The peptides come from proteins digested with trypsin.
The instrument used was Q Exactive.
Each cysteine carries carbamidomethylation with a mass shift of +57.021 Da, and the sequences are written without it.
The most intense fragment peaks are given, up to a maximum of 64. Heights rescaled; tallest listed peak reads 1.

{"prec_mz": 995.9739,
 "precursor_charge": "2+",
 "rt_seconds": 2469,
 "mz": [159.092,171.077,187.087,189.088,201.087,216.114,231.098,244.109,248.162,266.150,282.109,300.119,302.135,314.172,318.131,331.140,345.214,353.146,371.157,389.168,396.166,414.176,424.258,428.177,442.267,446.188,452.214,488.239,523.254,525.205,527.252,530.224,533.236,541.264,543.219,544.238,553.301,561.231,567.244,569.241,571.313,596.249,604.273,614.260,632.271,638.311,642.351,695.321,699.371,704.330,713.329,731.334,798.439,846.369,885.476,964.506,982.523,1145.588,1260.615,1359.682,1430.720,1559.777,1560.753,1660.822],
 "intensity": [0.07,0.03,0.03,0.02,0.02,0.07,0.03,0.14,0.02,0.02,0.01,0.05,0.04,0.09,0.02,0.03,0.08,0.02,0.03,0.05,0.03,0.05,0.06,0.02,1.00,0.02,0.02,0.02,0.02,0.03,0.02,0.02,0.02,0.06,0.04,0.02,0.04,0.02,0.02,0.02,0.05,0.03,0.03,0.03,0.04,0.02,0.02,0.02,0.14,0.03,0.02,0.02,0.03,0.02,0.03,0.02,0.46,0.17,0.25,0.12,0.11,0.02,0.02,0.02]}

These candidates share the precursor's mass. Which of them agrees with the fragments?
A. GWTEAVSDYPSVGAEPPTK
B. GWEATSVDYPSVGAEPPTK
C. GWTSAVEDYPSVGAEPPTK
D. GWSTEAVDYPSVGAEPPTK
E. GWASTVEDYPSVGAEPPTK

D, GWSTEAVDYPSVGAEPPTK.

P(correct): 0.99
What each peak is:
248.162: y2
345.214: y3
442.267: y4
571.313: y5
642.351: y6
699.371: y7
798.439: y8
885.476: y9
982.523: y10
1145.588: y11
1260.615: y12
1359.682: y13
1430.720: y14
1559.777: y15
1660.822: y16
244.109: b2
331.140: b3
561.231: b5
632.271: b6
731.334: b7
846.369: b8
424.258: y4-H2O
553.301: y5-H2O
964.506: y10-H2O
414.176: b4-H2O
543.219: b5-H2O
614.260: b6-H2O
713.329: b7-H2O
216.114: a2
533.236: a5
604.273: a6
171.077: int(ST-H2O)
189.088: int(ST)
201.087: int(EA)
231.098: int(TE)
300.119: int(STE-H2O)
302.135: int(TEA)
318.131: int(STE)
389.168: int(STEA)
541.264: int(PSVGAE)
159.092: Imm-W